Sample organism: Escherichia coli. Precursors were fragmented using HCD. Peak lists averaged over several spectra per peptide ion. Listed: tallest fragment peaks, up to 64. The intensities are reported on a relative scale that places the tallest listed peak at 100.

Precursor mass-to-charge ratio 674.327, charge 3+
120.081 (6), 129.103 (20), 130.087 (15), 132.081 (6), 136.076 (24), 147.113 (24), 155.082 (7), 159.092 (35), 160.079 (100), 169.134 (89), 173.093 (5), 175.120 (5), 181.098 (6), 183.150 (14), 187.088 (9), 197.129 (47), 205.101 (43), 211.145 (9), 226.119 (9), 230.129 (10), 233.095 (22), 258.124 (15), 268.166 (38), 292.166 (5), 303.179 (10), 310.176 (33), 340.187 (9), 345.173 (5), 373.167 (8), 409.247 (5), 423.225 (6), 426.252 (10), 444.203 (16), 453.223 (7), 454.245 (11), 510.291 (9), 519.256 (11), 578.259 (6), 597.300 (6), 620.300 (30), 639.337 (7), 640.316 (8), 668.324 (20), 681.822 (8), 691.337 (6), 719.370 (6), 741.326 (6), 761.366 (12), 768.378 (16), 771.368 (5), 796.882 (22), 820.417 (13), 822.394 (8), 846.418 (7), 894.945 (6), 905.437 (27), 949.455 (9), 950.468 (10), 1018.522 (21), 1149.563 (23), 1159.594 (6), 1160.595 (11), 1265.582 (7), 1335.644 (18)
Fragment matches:
147.113: y1 +K
310.176: y2 +Y
409.247: y3 +V
510.291: y4 +T
639.337: y5 +E
768.378: y6 +E
905.437: y7 +H
453.223: y7^2
1018.522: y8 +L
1149.563: y9 +M
1335.644: y10 +W
668.324: y10^2
761.366: y11^2 +W
796.882: y12^2 +A
846.418: y13^2 +V
894.945: y14^2 +P
233.095: b2 +MT
129.103: y1-H2O
130.087: y1-NH3
292.166: y2-H2O
205.101: a2
169.134: int(PV-CO)
197.129: int(PV)
230.129: int(AW-CO)
258.124: int(AW)
268.166: int(PVA)
345.173: int(WW-CO)
373.167: int(WW)
444.203: int(AWW)
454.245: int(PVAW)
640.316: int(PVAWW)
771.368: int(PVAWWM)
136.076: Y immonium
159.092: W immonium
Suggested sequence: MTPVAWWMLHEETVYK
How sure: very strong
Close rivals: none in contention
Modified residues: none
Monoisotopic mass: 2019.9587 Da
Share of listed intensity explained: 65%
Bond coverage: 14 of 15
Protein: Acid stress chaperone HdeB (hdeB, P0AET2)
Protein positions: 50-65